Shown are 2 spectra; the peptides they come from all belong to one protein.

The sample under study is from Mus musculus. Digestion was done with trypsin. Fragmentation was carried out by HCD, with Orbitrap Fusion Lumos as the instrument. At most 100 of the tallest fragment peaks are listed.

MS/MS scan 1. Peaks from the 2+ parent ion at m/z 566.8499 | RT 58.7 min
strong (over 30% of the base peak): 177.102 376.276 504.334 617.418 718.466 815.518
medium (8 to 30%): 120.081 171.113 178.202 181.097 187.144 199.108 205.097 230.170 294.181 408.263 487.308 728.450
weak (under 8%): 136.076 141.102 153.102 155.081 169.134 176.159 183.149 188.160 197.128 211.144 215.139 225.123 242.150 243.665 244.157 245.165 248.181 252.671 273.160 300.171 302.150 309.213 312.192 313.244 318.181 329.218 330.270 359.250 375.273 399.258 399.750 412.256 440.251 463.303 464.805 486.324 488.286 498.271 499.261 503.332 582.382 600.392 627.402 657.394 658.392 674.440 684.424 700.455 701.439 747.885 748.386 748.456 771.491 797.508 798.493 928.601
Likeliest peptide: GFLPTLQK(tmt)
Confidence: 99%
Assigned peaks: {"815.518": "y5", "504.334": "y2", "617.418": "y3", "718.466": "y4", "376.276": "y1", "177.102": "a2", "205.097": "b2", "171.113": "internal-PT-CO", "230.170": "intact tag", "487.308": "y2-NH3", "199.108": "internal-PT", "181.097": "internal-PT-H2O", "408.263": "y5(2+)", "294.181": "internal-LPT-H2O", "120.081": "immonium F", "187.144": "internal-TL-CO", "700.455": "y4-H2O", "797.508": "y5-H2O", "486.324": "y2-H2O", "312.192": "internal-LPT", "701.439": "y4-NH3", "318.181": "b3", "215.139": "internal-TL", "197.128": "internal-TL-H2O", "600.392": "y3-NH3", "440.251": "internal-PTLQ", "183.149": "internal-LP-CO", "798.493": "y5-NH3", "211.144": "internal-LP", "242.150": "internal-LQ", "498.271": "b5-H2O", "399.258": "y5-H2O(2+)", "928.601": "y6", "300.171": "b3-H2O", "399.750": "y5-NH3(2+)", "359.250": "y1-NH3", "464.805": "y6(2+)"}

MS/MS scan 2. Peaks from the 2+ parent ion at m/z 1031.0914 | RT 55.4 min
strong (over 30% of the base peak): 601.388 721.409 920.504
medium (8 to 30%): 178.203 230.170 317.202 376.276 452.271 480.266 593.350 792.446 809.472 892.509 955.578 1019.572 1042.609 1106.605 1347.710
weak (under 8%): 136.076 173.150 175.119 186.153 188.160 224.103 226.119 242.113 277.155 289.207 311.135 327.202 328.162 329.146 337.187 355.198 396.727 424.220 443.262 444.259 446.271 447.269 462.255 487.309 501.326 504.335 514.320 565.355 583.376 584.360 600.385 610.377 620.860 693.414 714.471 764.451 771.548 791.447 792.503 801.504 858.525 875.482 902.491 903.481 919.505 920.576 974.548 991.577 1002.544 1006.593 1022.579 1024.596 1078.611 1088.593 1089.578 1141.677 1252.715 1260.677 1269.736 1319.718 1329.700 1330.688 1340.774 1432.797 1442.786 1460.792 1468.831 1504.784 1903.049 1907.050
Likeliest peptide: (tmt)-SYLQAQVSPGSIPQK(tmt)
Confidence: 99%
Assigned peaks: {"601.388": "y3", "920.504": "b6", "721.409": "b4", "230.170": "intact tag", "955.578": "y7", "792.446": "b5", "1019.572": "b7", "593.350": "b3", "480.266": "b2", "376.276": "y1", "1106.605": "b8", "1042.609": "y8", "317.202": "b1", "892.509": "a6", "452.271": "a2", "1347.710": "b11", "565.355": "a3", "693.414": "a4", "714.471": "y4", "1141.677": "y9", "991.577": "a7", "1460.792": "b12", "1340.774": "y11", "1088.593": "b8-H2O", "504.335": "y2", "858.525": "y6", "764.451": "a5", "1319.718": "a11", "1078.611": "a8", "242.113": "internal-SPG", "1329.700": "b11-H2O", "1260.677": "b10", "1269.736": "y10", "289.207": "a1", "1442.786": "b12-H2O", "801.504": "y5", "1022.579": "parent-NH3(2+)", "224.103": "internal-SPG-H2O", "1432.797": "a12", "226.119": "internal-PQ", "583.376": "y3-H2O", "1330.688": "b11-NH3", "1468.831": "y12", "1252.715": "y10-NH3", "584.360": "y3-NH3", "328.162": "internal-QAQ", "462.255": "b2-H2O", "903.481": "b6-NH3", "902.491": "b6-H2O", "1024.596": "y8-H2O", "136.076": "immonium Y", "355.198": "internal-PGSI", "1002.544": "b7-NH3", "1089.578": "b8-NH3", "277.155": "internal-YL", "329.146": "internal-SPGS", "487.309": "y2-NH3"}

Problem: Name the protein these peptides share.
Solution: Peroxisomal acyl-coenzyme A oxidase 2 (Acox2, Q9QXD1).

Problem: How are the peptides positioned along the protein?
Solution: GFLPTLQK (304-311), SYLQAQVSPGSIPQK (454-468).

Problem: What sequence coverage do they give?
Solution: covered=23; length=681 residues; coverage=3%